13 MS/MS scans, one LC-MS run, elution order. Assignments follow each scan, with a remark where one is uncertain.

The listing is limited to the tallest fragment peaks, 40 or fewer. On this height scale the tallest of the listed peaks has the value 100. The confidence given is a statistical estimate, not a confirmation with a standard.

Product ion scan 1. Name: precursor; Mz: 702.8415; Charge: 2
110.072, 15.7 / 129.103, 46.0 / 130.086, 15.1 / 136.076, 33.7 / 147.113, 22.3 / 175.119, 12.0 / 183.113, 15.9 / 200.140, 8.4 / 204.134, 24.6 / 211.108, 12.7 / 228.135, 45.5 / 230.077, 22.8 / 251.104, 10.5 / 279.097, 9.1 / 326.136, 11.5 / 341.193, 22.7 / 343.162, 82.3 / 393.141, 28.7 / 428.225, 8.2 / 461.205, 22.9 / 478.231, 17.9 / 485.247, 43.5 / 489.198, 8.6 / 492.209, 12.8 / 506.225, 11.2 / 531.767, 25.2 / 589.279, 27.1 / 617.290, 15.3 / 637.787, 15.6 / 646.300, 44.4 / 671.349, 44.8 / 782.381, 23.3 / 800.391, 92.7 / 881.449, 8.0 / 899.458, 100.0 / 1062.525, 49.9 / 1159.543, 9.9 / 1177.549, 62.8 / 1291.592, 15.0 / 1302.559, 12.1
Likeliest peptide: INDYVEK[+58.0055]GSHGK (moderate, 75%)
Marked peaks: 899.458 y8 | 800.391 y7 | 343.162 b3 | 1177.549 y10 | 1062.525 y9 | 129.103 y1-18 | 228.135 b2 | 671.349 y6 | 646.300 y11^2+ | 485.247 y5 | 136.076 imm Y | 393.141 int(NDY) | 589.279 y10^2+ | 531.767 y9^2+ | 204.134 y2 | 782.381 y7-18 | 230.077 int(ND) | 341.193 y3 | 147.113 y1 | 478.231 a4 | 110.072 imm H | 637.787 y11-17^2+ | 130.086 y1-17 | 1291.592 y11 | 492.209 int(NDYV) | 211.108 b2-17 | 326.136 b3-17 | 506.225 b4 | 251.104 int(DY-28) | 1159.543 y10-18 | 279.097 int(DY) | 489.198 b4-17 | 200.140 a2 | 428.225 y4 | 881.449 y8-18

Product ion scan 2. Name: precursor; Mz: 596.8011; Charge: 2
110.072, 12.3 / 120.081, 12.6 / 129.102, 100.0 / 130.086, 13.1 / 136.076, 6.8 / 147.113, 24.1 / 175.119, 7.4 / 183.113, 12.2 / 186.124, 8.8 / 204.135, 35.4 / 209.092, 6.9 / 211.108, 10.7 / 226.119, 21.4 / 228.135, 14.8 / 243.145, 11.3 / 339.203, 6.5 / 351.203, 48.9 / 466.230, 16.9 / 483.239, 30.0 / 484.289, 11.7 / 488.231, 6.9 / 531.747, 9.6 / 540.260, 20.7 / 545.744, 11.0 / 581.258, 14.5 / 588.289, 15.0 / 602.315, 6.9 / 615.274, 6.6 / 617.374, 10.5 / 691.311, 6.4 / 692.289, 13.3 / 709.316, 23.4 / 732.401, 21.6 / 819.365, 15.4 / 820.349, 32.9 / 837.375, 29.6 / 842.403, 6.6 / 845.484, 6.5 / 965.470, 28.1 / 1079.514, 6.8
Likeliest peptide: LNKQQDDFGK (very strong, 99%)
Calculated mass: 1191.5884 Da | Intensity explained: 81% | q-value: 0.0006
Marked peaks: 129.102 y1-18 | 351.203 y3 | 204.135 y2 | 820.349 y7-17 | 483.239 y8^2+ | 837.375 y7 | 965.470 y8 | 147.113 y1 | 709.316 y6 | 540.260 y9^2+ | 466.230 y4 | 819.365 y7-18 | 588.289 prec-17^2+ | 228.135 b2 | 581.258 y5 | 692.289 y6-17 | 130.086 y1-17 | 120.081 imm F | 484.289 b4 | 243.145 int(NK) | 211.108 b2-17 | 531.747 y9-17^2+ | 186.124 y2-18 | 1079.514 y9 | 842.403 b7 | 339.203 b3-17 | 691.311 y6-18

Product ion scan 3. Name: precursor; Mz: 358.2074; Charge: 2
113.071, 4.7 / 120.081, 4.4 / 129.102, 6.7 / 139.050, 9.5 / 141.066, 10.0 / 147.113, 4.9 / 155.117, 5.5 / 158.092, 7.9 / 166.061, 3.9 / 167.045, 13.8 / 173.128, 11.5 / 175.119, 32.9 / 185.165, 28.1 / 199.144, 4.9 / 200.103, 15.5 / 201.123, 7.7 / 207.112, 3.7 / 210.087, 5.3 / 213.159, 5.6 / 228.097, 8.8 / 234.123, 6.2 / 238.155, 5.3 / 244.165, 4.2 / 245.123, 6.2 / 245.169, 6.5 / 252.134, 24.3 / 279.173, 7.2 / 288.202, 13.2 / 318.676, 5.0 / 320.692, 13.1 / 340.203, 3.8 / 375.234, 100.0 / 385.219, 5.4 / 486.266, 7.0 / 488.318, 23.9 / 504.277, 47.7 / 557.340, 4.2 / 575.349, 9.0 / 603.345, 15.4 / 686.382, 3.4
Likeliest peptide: GT[-18.0106]SLSIR (moderate, 65%); or GTS[-18.0106]LSIR (very weak, 20%)
The site of the modification is ambiguous.
Marked peaks (first sequence): 375.234 y3 | 175.119 y1 | 488.318 y4 | 200.103 a3 | 288.202 y2 | 320.692 y6-18^2+ | 173.128 int(SL-28) | 141.066 b2 | 575.349 y5 | 228.097 b3 | 158.092 y1-17 | 201.123 int(SL) | 279.173 y5-18^2+ | 210.087 b3-18 | 113.071 a2 | 557.340 y5-18

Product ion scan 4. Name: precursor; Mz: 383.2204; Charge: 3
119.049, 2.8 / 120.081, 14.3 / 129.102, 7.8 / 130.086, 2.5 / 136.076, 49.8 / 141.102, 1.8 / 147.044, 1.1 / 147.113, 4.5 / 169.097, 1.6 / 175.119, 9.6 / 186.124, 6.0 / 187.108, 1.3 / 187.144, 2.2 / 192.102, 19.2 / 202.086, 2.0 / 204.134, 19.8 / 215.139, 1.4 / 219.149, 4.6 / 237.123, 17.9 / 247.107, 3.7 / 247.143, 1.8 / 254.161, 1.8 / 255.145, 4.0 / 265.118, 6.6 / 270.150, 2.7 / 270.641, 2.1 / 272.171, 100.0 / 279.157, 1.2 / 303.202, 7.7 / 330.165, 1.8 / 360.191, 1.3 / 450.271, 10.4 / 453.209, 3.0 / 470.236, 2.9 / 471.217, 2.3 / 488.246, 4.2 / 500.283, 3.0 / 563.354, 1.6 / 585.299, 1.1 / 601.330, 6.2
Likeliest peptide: NTK[+57.0215]SPLFVGK (weak, 50%); or [+57.0215]-NTKSPLFVGK (very weak, 20%)
The site of the modification is ambiguous.
Marked peaks (first sequence): 204.134 y2 | 120.081 imm F | 450.271 y4 | 129.102 y1-18 | 303.202 y3 | 186.124 y2-18 | 147.113 y1 | 488.246 b4 | 470.236 b4-18 | 130.086 y1-17 | 471.217 b4-17 | 563.354 y5 | 187.108 y2-17 | 585.299 b5

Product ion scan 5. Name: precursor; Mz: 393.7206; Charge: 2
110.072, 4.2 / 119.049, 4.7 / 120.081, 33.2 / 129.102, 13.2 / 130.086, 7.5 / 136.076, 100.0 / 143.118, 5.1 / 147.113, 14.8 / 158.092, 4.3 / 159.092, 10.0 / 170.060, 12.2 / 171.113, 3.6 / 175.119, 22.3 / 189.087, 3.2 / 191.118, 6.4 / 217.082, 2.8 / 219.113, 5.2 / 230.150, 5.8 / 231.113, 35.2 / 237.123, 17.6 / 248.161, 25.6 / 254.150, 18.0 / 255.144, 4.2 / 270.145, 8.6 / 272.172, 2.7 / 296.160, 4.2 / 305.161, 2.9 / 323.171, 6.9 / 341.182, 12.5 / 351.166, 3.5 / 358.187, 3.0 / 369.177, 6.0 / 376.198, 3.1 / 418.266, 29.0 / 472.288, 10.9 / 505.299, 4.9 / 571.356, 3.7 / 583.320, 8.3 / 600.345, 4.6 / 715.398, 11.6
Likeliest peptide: AD[-18.0106]LSGITK (strong, 85%)
Calculated mass: 785.4283 Da | Intensity explained: 31% | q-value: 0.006
Marked peaks: 418.266 y4 | 248.161 y2 | 254.150 a3 | 147.113 y1 | 129.102 y1-18 | 341.182 a4 | 715.398 y7 | 130.086 y1-17 | 369.177 b4 | 230.150 y2-18 | 505.299 y5 | 351.166 b4-18

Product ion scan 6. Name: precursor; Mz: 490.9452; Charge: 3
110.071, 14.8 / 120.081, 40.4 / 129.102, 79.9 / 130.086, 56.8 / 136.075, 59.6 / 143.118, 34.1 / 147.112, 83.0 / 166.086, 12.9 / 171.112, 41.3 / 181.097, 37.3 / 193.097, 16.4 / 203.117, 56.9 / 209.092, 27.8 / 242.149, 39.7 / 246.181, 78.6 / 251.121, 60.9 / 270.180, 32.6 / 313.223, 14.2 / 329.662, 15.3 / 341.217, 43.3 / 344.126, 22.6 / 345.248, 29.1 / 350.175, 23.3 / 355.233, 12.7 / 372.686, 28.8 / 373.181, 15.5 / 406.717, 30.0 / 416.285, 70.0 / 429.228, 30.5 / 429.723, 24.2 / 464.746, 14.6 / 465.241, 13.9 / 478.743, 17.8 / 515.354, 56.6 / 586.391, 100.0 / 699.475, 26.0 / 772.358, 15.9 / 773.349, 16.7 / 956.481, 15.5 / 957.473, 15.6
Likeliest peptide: NT[-18.0106]PEKGYLAVAVVK (weak, 50%); or NTPE[-18.0106]KGYLAVAVVK (very weak, 35%)
The site of the modification is ambiguous.
Marked peaks (first sequence): 586.391 y6 | 147.112 y1 | 129.102 y1-18 | 246.181 y2 | 416.285 y4 | 136.075 imm Y | 130.086 y1-17 | 515.354 y5 | 341.217 int(AVAV) | 171.112 int(AV) | 242.149 int(AVA) | 181.097 int(T[-18.0106]P) | 143.118 int(AV-28) | 270.180 int(VAV) | 345.248 y3 | 699.475 y7 | 478.743 b9^2+ | 772.358 b7 | 956.481 b9 | 355.233 int(LAVA)

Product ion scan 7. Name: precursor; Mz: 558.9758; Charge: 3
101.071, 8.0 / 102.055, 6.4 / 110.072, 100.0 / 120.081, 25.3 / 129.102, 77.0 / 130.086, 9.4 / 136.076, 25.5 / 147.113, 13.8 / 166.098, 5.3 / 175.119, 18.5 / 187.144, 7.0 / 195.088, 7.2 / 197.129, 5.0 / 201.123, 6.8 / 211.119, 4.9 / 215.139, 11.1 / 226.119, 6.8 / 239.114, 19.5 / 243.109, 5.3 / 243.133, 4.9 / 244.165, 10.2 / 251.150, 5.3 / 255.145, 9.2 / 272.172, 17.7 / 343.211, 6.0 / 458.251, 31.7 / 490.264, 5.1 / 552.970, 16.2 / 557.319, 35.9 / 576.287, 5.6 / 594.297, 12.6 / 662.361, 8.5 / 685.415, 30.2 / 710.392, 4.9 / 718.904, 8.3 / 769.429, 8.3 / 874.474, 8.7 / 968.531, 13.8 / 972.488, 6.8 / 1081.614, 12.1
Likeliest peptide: HTLNQID[-18.0106]SVKVWPR (weak, 50%); or HTLNQIDS[-18.0106]VKVWPR (weak, 40%)
The site of the modification is ambiguous.
Marked peaks (first sequence): 110.072 imm H | 557.319 y4 | 458.251 y3 | 685.415 y5 | 239.114 b2 | 175.119 y1 | 272.172 y2 | 552.970 prec-18^3+ | 968.531 y8 | 594.297 b5 | 1081.614 y9 | 215.139 int(TL) | 255.145 y2-17 | 662.361 y11^2+ | 769.429 y13^2+ | 718.904 y12^2+ | 101.071 imm Q | 187.144 int(TL-28) | 972.488 b9-18 | 343.211 y5^2+ | 576.287 b5-18 | 243.109 int(NQ) | 197.129 int(TL-18) | 211.119 a2 | 710.392 y12-17^2+

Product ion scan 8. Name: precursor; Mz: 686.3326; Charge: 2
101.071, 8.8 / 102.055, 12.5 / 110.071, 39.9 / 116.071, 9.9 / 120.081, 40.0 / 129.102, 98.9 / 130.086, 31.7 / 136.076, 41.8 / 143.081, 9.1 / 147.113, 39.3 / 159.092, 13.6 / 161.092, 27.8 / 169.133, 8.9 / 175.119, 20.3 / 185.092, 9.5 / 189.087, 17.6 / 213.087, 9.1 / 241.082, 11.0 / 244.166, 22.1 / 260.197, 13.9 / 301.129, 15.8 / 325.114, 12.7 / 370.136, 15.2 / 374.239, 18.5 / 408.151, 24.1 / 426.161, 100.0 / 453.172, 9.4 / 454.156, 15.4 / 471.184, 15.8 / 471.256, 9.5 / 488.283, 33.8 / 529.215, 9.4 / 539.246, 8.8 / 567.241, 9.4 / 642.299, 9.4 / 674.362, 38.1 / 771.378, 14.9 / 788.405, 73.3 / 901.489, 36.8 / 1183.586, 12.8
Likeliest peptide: TSD[-18.0106]ANINWNNLK (strong, 85%)
Calculated mass: 1370.6579 Da | Intensity explained: 59% | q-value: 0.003
Marked peaks: 129.102 y1-18 | 788.405 y6 | 147.113 y1 | 674.362 y5 | 901.489 y7 | 488.283 y4 | 130.086 y1-17 | 161.092 a2 | 374.239 y3 | 189.087 b2 | 301.129 int(NW) | 471.184 b5 | 454.156 b5-17 | 370.136 int(SD[-18.0106]AN) | 771.378 y6-17 | 260.197 y2 | 159.092 imm W | 1183.586 y10 | 471.256 y4-17 | 567.241 b6-17 | 453.172 b5-18 | 529.215 int(NWNN)

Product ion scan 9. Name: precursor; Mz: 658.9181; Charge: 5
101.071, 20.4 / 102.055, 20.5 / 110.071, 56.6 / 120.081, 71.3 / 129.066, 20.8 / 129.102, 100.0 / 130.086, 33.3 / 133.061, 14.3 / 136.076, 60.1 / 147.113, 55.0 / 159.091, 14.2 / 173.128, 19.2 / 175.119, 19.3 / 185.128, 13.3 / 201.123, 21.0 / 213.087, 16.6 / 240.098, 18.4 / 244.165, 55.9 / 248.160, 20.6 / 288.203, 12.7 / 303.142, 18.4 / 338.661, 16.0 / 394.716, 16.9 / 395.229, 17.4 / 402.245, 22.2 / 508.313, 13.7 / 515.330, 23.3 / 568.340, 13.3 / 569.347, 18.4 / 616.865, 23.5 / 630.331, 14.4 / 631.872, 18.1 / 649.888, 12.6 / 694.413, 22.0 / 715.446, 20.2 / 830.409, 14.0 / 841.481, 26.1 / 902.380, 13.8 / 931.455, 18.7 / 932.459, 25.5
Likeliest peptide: QQTQHAVEGDC[+119.0041]DIHVLKQDGQFSVLFTK (very weak, 30%)
Marked peaks: 129.102 y1-18 | 120.081 imm F | 110.071 imm H | 147.113 y1 | 130.086 y1-17 | 841.481 y7 | 694.413 y6 | 248.160 y2 | 102.055 imm E | 101.071 a1 | 303.142 b5-18^2+ | 240.098 b2-17 | 395.229 y3 | 338.661 b6-18^2+ | 508.313 y4

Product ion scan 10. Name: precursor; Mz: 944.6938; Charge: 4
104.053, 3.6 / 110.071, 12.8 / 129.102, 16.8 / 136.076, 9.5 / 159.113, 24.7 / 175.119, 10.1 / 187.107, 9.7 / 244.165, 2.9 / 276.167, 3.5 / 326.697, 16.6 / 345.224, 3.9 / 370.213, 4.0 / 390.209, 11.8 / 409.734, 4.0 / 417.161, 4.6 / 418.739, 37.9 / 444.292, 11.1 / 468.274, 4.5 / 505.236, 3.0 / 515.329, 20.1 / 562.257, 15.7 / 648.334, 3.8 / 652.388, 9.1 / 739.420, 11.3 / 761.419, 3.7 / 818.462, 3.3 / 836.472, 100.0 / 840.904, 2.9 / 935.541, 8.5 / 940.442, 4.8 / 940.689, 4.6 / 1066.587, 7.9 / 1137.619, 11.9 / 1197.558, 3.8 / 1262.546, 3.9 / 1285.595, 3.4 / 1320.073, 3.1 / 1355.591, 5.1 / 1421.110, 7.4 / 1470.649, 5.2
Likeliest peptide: NYELLCGDNTRKSVDDYQECYLAM[+15.9949]VPSHAVVAR (strong, 90%)
Calculated mass: 3774.7440 Da | Intensity explained: 77% | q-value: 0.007
Marked peaks: 836.472 y8 | 418.739 y8^2+ | 159.113 int(SV-28) | 515.329 y5 | 326.697 y6^2+ | 110.071 imm H | 739.420 y7 | 444.292 y4 | 175.119 y1 | 187.107 int(SV) | 136.076 imm Y | 652.388 y6 | 935.541 y9 | 1421.110 b24^2+ | 1470.649 b25^2+ | 940.442 prec-17^4+ | 940.689 prec-17^4+ 13C | 417.161 int(SVDD) | 468.274 y9^2+ | 409.734 y8-18^2+ | 370.213 y7^2+ | 345.224 y3 | 1262.546 b11-17 | 104.053 imm M | 818.462 y8-18

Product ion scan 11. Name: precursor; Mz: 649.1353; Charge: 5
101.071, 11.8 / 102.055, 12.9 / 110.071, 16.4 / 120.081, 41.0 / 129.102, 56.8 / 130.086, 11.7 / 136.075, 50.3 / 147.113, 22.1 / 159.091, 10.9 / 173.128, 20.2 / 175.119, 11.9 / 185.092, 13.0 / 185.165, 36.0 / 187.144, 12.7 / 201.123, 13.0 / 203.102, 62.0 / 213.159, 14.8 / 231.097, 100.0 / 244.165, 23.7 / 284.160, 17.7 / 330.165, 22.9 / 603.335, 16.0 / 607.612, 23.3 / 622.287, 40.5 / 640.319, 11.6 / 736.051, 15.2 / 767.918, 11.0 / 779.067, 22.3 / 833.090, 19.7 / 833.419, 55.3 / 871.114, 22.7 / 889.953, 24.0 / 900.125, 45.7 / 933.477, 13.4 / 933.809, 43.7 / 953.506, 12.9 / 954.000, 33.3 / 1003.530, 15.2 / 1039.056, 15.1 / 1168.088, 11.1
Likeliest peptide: TEVLTSLYEEAVKEDN[+0.9840]TIHWTRPQKPR (strong, 90%)
Calculated mass: 3240.6415 Da | Intensity explained: 69% | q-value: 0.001
Marked peaks: 231.097 b2 | 203.102 a2 | 833.419 y20^3+ | 136.075 imm Y | 900.125 y22^3+ | 933.809 y23^3+ | 185.165 int(VL-28) | 954.000 y15^2+ | 889.953 y14^2+ | 330.165 b3 | 871.114 y21^3+ | 779.067 y19^3+ | 173.128 int(SL-28) | 110.071 imm H | 603.335 y9^2+ | 1003.530 y16^2+ | 736.051 y18^3+ | 1039.056 y17^2+ | 213.159 int(VL) | 201.123 int(SL) | 102.055 imm E | 175.119 y1 | 101.071 imm Q | 1168.088 y19^2+ | 767.918 y12^2+ | 159.091 imm W

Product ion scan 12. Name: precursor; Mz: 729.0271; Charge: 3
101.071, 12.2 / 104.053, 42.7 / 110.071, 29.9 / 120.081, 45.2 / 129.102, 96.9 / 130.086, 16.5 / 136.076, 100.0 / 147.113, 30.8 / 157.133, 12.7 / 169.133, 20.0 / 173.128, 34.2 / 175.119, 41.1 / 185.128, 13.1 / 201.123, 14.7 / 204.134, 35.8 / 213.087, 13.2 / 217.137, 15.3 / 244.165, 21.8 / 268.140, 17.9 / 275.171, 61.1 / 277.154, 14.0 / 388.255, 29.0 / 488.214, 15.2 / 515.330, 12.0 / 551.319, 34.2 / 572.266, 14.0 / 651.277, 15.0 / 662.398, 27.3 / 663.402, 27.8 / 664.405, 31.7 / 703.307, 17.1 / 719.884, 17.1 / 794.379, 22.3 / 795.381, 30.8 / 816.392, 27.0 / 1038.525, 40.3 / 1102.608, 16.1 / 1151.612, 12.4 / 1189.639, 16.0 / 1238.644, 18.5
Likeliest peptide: IMKGEADAMSLD[-18.0106]GGYLYIAGK (strong, 85%)
Calculated mass: 2184.0595 Da | Intensity explained: 61% | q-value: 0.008
Marked peaks: 136.076 imm Y | 129.102 y1-18 | 275.171 y3 | 104.053 imm M | 1038.525 y10 | 204.134 y2 | 551.319 y5 | 173.128 int(SL-28) | 664.405 y6 | 147.113 y1 | 388.255 y4 | 816.392 b8 | 1238.644 y12 | 130.086 y1-17 | 217.137 a2 | 201.123 int(SL) | 277.154 int(YL) | 185.128 int(IA) | 157.133 int(IA-28) | 1151.612 y11

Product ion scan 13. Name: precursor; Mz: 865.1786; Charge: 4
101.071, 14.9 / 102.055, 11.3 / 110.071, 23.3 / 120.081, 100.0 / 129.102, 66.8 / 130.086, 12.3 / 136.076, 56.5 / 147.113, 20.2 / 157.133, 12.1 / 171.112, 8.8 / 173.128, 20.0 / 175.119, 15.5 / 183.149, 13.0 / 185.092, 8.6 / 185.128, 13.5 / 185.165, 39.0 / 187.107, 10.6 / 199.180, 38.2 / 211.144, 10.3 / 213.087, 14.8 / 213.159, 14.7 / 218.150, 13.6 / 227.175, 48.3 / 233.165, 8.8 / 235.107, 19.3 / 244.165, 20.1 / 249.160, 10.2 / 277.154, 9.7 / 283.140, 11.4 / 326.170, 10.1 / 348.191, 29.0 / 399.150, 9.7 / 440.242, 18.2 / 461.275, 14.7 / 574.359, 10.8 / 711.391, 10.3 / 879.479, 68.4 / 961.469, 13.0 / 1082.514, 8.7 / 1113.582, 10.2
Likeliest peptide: LVDTFLEDVK[+57.0215]NLYHSEAFSINFRDAEEAK (very weak, 15%); or LVDTFLEDVKNLYH[+57.0215]SEAFSINFRDAEEAK (very weak, 10%)
The site of the modification is ambiguous.
Marked peaks (first sequence): 120.081 imm F | 129.102 y1-18 | 136.076 imm Y | 185.165 a2 | 348.191 int(FSI) | 110.071 imm H | 147.113 y1 | 213.159 b2 | 218.150 y2 | 961.469 y24^3+ | 130.086 y1-17 | 102.055 imm E | 1082.514 y27^3+

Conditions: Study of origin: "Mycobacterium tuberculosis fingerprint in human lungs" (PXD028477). The study's record names Homo sapiens and Mycobacterium tuberculosis H37Rv. Sample details: material: exhaled breath condensate; extract: total protein, trypsin digest. Proteolysis: trypsin. Instrument: Q Exactive HF-X.